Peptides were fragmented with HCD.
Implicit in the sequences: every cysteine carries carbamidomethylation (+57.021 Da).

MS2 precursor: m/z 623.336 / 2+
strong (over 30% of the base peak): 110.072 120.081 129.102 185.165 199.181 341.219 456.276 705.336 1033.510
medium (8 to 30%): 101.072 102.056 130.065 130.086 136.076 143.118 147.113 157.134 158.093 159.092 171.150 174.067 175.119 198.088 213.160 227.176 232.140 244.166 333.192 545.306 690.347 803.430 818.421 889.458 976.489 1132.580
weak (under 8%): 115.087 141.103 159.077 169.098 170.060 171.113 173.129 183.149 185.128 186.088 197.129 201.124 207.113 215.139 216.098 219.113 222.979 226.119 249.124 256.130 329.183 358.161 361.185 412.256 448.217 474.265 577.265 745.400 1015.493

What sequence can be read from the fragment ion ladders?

Charge 2+ and m/z 623.336 put the neutral mass of the precursor at 1244.657 Da.

y ions: C-terminus first, starting mass water plus a proton (19.018):
y1 175.119: +156.101 = R
y2 232.140: +57.021 = G
y3 361.185: +129.045 = E
y4 474.265: +113.080 = L/I
y5 545.306: +71.041 = A
y6 705.336: +160.030 = C(+57.02)
y7 818.421: +113.085 = L/I
y8 889.458: +71.037 = A
y9 976.489: +87.031 = S
y10 1033.510: +57.021 = G
y11 1132.580: +99.070 = V
From the end of the y ladder to the whole peptide (MH+): 113.08 = L/I

The spectrum matches IVGSALCALEGR, whose calculated mass is 1244.655 Da. The mass differences alone cannot distinguish L from I.

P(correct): 0.99
Peaks accounted for:
m/z 102.06: imm E
m/z 158.09: y1-NH3
m/z 175.12: y1
m/z 185.17: a2
m/z 198.09: GSA-H2O internal
m/z 213.16: b2
m/z 216.10: GSA internal
m/z 232.14: y2
m/z 329.18: GSAL internal
m/z 361.19: y3
m/z 474.27: y4
m/z 545.31: y5
m/z 705.34: y6
m/z 818.42: y7
m/z 889.46: y8
m/z 976.49: y9
m/z 1015.49: y10-H2O
m/z 1033.51: y10
m/z 1132.58: y11